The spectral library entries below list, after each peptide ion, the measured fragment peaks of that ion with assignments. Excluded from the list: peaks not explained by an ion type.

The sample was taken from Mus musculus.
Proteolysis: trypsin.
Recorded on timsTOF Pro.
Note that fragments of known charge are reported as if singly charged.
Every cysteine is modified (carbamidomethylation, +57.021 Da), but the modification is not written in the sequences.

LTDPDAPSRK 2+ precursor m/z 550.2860
m=312.152 i=2107 <b3-H2O>
m=328.110 i=1339 <int(DPD)>
m=443.221 i=2744 <y8++>
m=484.743 i=1030 <y9-H2O++>
m=487.299 i=6685 <y4>
m=558.332 i=8765 <y5>
m=673.354 i=3357 <y6>
m=770.409 i=10000 <y7>
m=885.448 i=9526 <y8>
m=986.489 i=2284 <y9>
Match probability: 99%

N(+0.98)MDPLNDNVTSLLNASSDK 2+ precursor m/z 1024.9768
m=302.170 i=299 <int(TSL)>
m=362.098 i=602 <b3>
m=436.200 i=1833 <y4>
m=440.215 i=847 <int(DPLN)>
m=459.151 i=1018 <b4>
m=507.236 i=1837 <y5>
m=544.239 i=870 <a5>
m=554.256 i=414 <int(PLNDN)>
m=572.236 i=1163 <b5>
m=621.284 i=3530 <y6>
m=669.258 i=312 <b6-NH3>
m=686.283 i=302 <b6>
m=734.365 i=2874 <y7>
m=801.317 i=591 <b7>
m=847.448 i=1312 <y8>
m=893.436 i=480 <y17-NH3++>
m=898.318 i=911 <b8-NH3>
m=915.349 i=344 <b8>
m=934.484 i=2673 <y9>
m=997.399 i=396 <b9-NH3>
m=1014.423 i=554 <b9>
m=1018.502 i=388 <y10-NH3>
m=1035.529 i=5757 <y10>
m=1115.460 i=297 <b10>
m=1134.593 i=718 <y11>
m=1248.632 i=598 <y12>
m=1315.580 i=376 <b12>
m=1363.648 i=294 <y13>
m=1477.714 i=469 <y14>
m=1670.815 i=1595 <y16-NH3>
m=1687.847 i=10000 <y16>
m=1802.873 i=1718 <y17>
m=2048.946 i=4475 <precursor>
Match probability: 95%

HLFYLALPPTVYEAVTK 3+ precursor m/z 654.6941
m=251.147 i=1284 <b2>
m=293.112 i=1401 <int(YE)>
m=296.160 i=1870 <int(PPT)>
m=455.746 i=1267 <y8++>
m=674.367 i=4746 <b5>
m=745.402 i=9336 <b6>
m=808.432 i=537 <b14++>
m=809.445 i=1846 <y7>
m=858.487 i=4651 <b7>
m=910.476 i=497 <y8>
m=1007.541 i=10000 <y9>
m=1104.591 i=9492 <y10>
Match probability: 99%